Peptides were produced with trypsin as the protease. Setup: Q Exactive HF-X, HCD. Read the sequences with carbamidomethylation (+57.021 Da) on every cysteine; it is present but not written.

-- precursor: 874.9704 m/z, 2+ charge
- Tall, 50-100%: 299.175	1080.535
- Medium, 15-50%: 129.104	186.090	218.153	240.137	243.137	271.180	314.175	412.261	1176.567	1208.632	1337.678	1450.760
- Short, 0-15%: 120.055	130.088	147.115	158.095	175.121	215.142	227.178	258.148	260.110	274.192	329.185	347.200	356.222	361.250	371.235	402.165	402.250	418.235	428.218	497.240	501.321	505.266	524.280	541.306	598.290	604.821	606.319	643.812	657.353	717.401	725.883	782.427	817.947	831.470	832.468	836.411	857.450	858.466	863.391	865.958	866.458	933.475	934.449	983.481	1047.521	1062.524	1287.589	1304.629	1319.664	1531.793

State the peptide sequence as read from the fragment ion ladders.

The precursor m/z of 874.9704 at charge 2+ translates to a neutral mass of 1747.926 Da.

With water plus a proton (19.018) as the starting point, the y ladder from the C-terminus reads:
y1 147.115: +128.097 = K
y2 218.153: +71.038 = A
y3 347.200: +129.047 = E
y4 418.235: +71.035 = A
y5 505.266: +87.031 = S
y6 606.319: +101.053 = T
y8 836.411: +230.092 = a mass that would fit E + T, or M + V
y9 983.481: +147.070 = F
y10 1080.535: +97.054 = P
y11 1208.632: +128.097 = K
y12 1337.678: +129.046 = E
y13 1450.760: +113.082 = L/I
Gap from the last y ion to MH+: 298.17 = a gap that this step does not resolve

b series, N-terminal end first, starting from the mass of a proton (1.007):
b2 186.090: +185.083 = a mass that would fit A + N, or G + Q
b3 299.175: +113.085 = L/I
b4 412.261: +113.086 = L/I
b5 541.306: +129.045 = E

From these steps alone: (185.083 Da)LLEKPF(230.092 Da)TSAEAK. I and L are not distinguished.

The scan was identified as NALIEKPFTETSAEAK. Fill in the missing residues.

185.083 Da is NA, whose residues add up to 185.080.
230.092 Da is TE, whose residues add up to 230.090.
Total: 1747.899 Da calculated, 1747.926 Da from the precursor.

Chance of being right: 99%
Marked peaks: 299.18 b3, 1080.54 y10, 186.09 b2, 412.26 b4, 1337.68 y12, 129.10 y1-H2O, 218.15 y2, 271.18 a3, 1208.63 y11, 1450.76 y13, 240.14 int EK-H2O, 866.46 p-NH3(2+), 541.31 b5, 782.43 y14(2+), 147.12 y1, 158.10 a2, 725.88 y13(2+), 865.96 p-H2O(2+), 606.32 y6, 258.15 int EK, 604.82 y11(2+), 371.24 int IEK, 347.20 y3, 130.09 y1-NH3, 836.41 y8, 356.22 int LIE, 1531.79 b14, 505.27 y5, 1062.52 y10-H2O, 227.18 int LI, 524.28 b5-NH3, 817.95 y15(2+), 418.24 y4, 329.19 y3-H2O, 1319.66 y12-H2O, 657.35 b12-H2O(2+), 983.48 y9
Looks chimeric with: LEAMQENTDSEVQVR (2+, m/z 874.92): 175.12 y1, 243.14 b2, 274.19 y2, 314.18 b3, 402.25 y3, 501.32 y4, 717.40 y6, 933.48 y8, 1047.52 y9, 1176.57 y10, 1304.63 y11